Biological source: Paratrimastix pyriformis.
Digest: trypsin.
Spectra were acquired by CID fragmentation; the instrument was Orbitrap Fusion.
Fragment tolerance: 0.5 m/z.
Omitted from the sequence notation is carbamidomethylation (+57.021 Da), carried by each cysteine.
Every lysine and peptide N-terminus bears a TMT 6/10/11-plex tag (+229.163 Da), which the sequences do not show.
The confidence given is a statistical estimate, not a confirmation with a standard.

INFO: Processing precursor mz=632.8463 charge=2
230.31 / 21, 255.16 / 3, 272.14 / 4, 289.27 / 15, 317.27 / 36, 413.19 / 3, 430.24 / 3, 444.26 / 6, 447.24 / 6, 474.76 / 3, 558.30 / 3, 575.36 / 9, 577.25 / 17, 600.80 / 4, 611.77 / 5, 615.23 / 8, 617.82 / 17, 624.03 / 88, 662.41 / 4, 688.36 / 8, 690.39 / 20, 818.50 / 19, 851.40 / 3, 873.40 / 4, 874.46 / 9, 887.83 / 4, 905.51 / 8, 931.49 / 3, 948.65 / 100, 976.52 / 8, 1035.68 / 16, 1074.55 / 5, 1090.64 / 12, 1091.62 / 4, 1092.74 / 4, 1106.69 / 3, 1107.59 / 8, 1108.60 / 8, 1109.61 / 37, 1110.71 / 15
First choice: SPYIQSANR
Match confidence: confident, 99%
Mods: only the fixed ones; Theoretical neutral mass: 1263.6774 Da; Explained intensity: 68%; Backbone bonds with an ion: 8 of 8; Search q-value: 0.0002; Source protein: Tubulin gamma chain (PAPYR_7514, A0ABQ8UFI4); Position in protein: 360-368; Taxon: Paratrimastix pyriformis; Order taken from the database: none
Annotated peaks:
230.31 / 21 unassigned, 255.16 / 3 unassigned, 272.14 / 4 y2-NH3, 289.27 / 15 a1 or y2, 317.27 / 36 b1, 413.19 / 3 unassigned, 430.24 / 3 y4-NH3, 444.26 / 6 unassigned, 447.24 / 6 y4, 474.76 / 3 y8 2+, 558.30 / 3 y5-NH3, 575.36 / 9 y5, 577.25 / 17 b3, 600.80 / 4 unassigned, 611.77 / 5 unassigned, 615.23 / 8 unassigned, 617.82 / 17 unassigned, 624.03 / 88 parent-H2O 2+, 662.41 / 4 a4, 688.36 / 8 y6, 690.39 / 20 b4, 818.50 / 19 b5, 851.40 / 3 y7, 873.40 / 4 unassigned, 874.46 / 9 unassigned, 887.83 / 4 unassigned, 905.51 / 8 b6, 931.49 / 3 y8-NH3, 948.65 / 100 y8, 976.52 / 8 b7, 1035.68 / 16 unassigned, 1074.55 / 5 unassigned, 1090.64 / 12 b8, 1091.62 / 4 b8 isotope, 1092.74 / 4 unassigned, 1106.69 / 3 unassigned, 1107.59 / 8 unassigned, 1108.60 / 8 unassigned, 1109.61 / 37 unassigned, 1110.71 / 15 unassigned